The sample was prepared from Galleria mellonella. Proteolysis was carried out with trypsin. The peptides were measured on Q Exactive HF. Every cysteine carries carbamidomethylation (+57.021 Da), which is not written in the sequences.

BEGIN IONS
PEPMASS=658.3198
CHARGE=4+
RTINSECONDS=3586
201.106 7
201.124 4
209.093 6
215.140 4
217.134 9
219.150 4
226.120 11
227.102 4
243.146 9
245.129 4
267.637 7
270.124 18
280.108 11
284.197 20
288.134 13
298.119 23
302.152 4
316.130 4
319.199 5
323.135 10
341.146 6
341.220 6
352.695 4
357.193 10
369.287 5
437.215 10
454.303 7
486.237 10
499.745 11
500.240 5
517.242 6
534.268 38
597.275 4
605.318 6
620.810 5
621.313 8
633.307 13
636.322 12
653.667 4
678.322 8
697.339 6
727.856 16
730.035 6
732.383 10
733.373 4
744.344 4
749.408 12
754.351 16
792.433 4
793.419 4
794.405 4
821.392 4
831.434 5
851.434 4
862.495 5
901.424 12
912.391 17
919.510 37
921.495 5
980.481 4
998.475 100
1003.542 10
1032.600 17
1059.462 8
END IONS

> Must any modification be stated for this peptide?
None to report.

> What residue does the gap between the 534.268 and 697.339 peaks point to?
The peaks are 163.071 apart, matching tyrosine (Y) with residue mass 163.063.

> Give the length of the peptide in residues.
The peptide has 21 residues.

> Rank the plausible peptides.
{"EWEPMKEFVVDNKPFGYPFDR": 0.99}

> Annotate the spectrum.
209.093 [int(EP-H2O)] | 217.134 [int(PF-CO)] | 227.102 [int(EP)] | 243.146 [int(NK)] | 245.129 [int(PF)] | 267.637 [y4^2+] | 288.134 [a2] | 298.119 [b2-H2O] | 302.152 [int(PFG)] | 316.130 [b2] | 357.193 [int(PMK)] | 437.215 [y3] | 486.237 [int(EPMK)] | 499.745 [y8^2+] | 517.242 [y4-NH3] | 534.268 [y4] | 620.810 [y10^2+] | 633.307 [int(PMKEF)] | 678.322 [y11^2+] | 697.339 [y5] | 727.856 [y12^2+] | 754.351 [y6] | 901.424 [y7] | 912.391 [b7-H2O] | 998.475 [y8] | 1059.462 [b8-H2O]

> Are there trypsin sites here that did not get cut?
After K6; 1 in total.